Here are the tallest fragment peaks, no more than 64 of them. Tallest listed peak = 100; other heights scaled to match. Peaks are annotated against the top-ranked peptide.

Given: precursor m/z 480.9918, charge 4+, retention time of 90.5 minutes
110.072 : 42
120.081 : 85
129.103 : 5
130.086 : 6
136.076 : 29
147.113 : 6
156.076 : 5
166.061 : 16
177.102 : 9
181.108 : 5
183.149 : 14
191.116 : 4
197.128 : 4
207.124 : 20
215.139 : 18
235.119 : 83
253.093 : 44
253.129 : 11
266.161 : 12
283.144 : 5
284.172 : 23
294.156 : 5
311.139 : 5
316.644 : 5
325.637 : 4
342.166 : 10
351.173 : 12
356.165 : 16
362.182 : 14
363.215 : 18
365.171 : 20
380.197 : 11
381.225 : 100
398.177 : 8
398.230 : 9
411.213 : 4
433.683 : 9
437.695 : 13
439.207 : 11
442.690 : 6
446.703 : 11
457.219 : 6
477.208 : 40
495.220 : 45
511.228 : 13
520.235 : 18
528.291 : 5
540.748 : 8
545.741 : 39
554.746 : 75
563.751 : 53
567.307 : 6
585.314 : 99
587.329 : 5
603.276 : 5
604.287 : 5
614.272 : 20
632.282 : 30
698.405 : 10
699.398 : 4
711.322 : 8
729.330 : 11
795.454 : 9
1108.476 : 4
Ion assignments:
ion	m/z
y3	381.23
y5	585.31
imm F	120.08
int(PH)	235.12
b9-H2O++	554.75
b9++	563.75
b4	495.22
int(HD)	253.09
imm H	110.07
b4-H2O	477.21
int(PHYFS)	632.28
imm Y	136.08
y2	284.17
b6++	365.17
int(PH-CO)	207.12
y3-H2O	363.22
b8++	520.24
a2	215.14
b6-H2O++	356.17
b3-H2O	362.18
b7-H2O++	437.70
b8-H2O++	511.23
y2-H2O	266.16
int(GFPH)	439.21
b3	380.20
b7++	446.70
b6	729.33
y6	698.41
y7	795.45
y7++	398.23
b6-H2O	711.32
y1	147.11
y1-NH3	130.09
b10-H2O++	603.28
int(YF)	311.14
y4	528.29
int(YF-CO)	283.14
y1-H2O	129.10
y3++	191.12
b9-H2O	1108.48
First choice: ELHDPHYFSPIGFPHK
Match confidence: confident
Modified residues: none
Formula: C92H125N23O23
Monoisotopic mass: 1919.9319 Da
Precursor mass error: +3.2 ppm
Share of listed intensity explained: 82%
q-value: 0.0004

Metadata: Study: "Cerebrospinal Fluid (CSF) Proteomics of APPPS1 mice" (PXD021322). The biological source of the sample is Mus musculus. Sample conditions: material: cerebrospinal fluid; time: adult. Proteins were subjected to digestion with trypsin. Precursors were fragmented using HCD; instrument: Q Exactive.